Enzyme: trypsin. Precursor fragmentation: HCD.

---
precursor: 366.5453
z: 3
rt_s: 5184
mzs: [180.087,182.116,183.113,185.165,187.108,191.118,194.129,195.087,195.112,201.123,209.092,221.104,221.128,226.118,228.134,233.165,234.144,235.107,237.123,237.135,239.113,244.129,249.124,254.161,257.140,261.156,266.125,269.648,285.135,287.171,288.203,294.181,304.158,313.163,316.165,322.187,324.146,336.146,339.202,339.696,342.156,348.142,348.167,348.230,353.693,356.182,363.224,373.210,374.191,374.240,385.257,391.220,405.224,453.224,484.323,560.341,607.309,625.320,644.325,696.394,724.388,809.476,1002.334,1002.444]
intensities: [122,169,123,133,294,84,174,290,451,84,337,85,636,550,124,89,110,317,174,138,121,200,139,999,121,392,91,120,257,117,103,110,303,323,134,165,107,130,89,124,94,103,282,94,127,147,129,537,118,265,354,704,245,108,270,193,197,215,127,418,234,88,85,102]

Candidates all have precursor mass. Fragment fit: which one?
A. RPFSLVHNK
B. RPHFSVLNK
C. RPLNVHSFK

It's B: RPHFSVLNK. b and y ions that find a matching peak: 2 for A, 9 for B and 2 for C.

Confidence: secure
Annotated peaks:
261.156 y2
374.240 y3
560.341 y5
254.161 b2
391.220 b3
269.648 b4^2
625.320 b5
313.163 b5^2
724.388 b6
244.129 y2-NH3
237.135 b2-NH3
373.210 b3-H2O
374.191 b3-NH3
187.108 b3-H2O^2
607.309 b5-H2O
304.158 b5-H2O^2
353.693 b6-H2O^2
363.224 a3
696.394 a6